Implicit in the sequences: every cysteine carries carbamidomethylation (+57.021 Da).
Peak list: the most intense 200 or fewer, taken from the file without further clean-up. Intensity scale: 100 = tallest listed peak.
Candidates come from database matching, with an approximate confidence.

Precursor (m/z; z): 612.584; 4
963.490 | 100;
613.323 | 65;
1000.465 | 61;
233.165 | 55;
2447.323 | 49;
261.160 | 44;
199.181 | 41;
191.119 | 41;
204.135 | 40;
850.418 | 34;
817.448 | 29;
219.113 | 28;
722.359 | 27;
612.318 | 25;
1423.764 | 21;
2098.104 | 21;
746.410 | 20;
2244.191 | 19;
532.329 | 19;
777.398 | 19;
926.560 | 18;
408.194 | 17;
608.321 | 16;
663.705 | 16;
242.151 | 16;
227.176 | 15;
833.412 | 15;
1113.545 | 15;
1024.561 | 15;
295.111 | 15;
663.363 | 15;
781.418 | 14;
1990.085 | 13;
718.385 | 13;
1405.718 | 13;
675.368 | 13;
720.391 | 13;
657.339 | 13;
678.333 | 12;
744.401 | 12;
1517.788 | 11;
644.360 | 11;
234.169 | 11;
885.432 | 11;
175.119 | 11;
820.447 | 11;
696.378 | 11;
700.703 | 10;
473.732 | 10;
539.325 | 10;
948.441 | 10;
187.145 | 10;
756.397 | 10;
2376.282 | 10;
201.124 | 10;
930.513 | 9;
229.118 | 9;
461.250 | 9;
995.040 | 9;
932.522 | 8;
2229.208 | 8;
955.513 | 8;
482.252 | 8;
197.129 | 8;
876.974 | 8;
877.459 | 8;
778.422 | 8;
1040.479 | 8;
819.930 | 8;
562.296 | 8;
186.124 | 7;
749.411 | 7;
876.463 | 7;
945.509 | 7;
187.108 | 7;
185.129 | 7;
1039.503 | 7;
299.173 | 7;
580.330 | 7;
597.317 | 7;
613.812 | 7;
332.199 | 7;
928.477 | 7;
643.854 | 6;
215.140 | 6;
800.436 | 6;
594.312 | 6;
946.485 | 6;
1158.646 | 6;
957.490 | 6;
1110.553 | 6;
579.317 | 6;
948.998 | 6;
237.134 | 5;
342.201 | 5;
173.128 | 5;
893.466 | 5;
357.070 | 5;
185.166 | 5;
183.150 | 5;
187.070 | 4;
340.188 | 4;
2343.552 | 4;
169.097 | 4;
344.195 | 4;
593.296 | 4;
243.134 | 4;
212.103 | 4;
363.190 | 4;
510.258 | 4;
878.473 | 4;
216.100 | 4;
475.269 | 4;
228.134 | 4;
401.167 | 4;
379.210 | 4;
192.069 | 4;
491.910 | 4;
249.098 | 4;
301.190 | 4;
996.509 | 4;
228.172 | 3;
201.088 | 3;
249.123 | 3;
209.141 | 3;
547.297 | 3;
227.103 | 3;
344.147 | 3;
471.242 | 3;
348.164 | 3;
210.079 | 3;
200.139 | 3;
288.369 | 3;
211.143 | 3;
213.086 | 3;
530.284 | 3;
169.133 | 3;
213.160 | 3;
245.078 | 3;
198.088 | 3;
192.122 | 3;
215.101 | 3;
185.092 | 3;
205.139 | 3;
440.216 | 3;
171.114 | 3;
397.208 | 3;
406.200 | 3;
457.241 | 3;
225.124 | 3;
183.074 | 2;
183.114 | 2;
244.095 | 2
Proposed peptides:
1) AFLQHVISQHQDLLAAIRSDGK: confident, 99%
Mods: none
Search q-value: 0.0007
Taxon: Danio rerio
Residues the ladder does not order: S8-Q9, D12-L13, S19-D20, G21-K22
Fragment ions:
186.124,y(2)-H2O
187.108,y(2)-NH3
191.119,a(2)
192.122,a(2) isotope
204.135,y(2)
205.139,y(2) isotope
219.113,b(2)
332.199,b(3)
340.188,b(6)-NH3++
342.201,internal-DLL
379.210,internal-LQH
406.200,y(4)
475.269,y(13)+++
562.296,y(5)
597.317,b(5)
608.321,precursor-NH3++++
643.854,y(12)++
663.363,y(18)+++
675.368,y(6)
696.378,b(6)
746.410,y(7)
800.436,y(8)-NH3
817.448,y(8)
819.930,y(15)++
876.463,y(16)++
878.473,b(8)-H2O
1024.561,b(9)
1158.646,y(11)
1423.764,y(13)
1517.788,b(13)
2098.104,y(19)-H2O
2229.208,y(20)
2244.191,b(20)
2376.282,y(21)
2447.323,precursor

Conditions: Biological source: Danio rerio. Sample details: material: regenerating mandible tissue. The digesting enzyme was trypsin. MS used: Q Exactive HF. Peaks come from MaxQuant's processed lists, in which most multiply charged fragments are given as 1+.